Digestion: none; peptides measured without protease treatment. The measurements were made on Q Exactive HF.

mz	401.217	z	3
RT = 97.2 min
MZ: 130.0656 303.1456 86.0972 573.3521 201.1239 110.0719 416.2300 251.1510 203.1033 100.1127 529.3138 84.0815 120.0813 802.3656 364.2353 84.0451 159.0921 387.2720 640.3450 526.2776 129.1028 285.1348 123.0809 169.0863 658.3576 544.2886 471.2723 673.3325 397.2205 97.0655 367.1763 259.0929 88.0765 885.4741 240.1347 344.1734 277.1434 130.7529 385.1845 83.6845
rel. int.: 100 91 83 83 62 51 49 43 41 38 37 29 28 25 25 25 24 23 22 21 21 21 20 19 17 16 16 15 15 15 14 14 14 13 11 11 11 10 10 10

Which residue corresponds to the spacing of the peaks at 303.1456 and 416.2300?
The separation is 113.0844, consistent with leucine or isoleucine (L/I) at residue mass 113.0841.

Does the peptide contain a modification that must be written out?
No, none to report.

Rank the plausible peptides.
KQWTEILHF [confident]

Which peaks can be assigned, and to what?
84.05 is imm E-H2O, 84.08 is imm K-NH3, 86.10 is imm L/I, 110.07 is imm H, 120.08 is imm F, 159.09 is imm W, 240.13 is b2-NH3, 285.13 is y2-H2O, 303.15 is y2, 364.24 is int. ILH, 416.23 is y3, 526.28 is b4-H2O, 529.31 is y4, 544.29 is b4, 640.35 is y5-H2O, 658.36 is y5, 673.33 is b5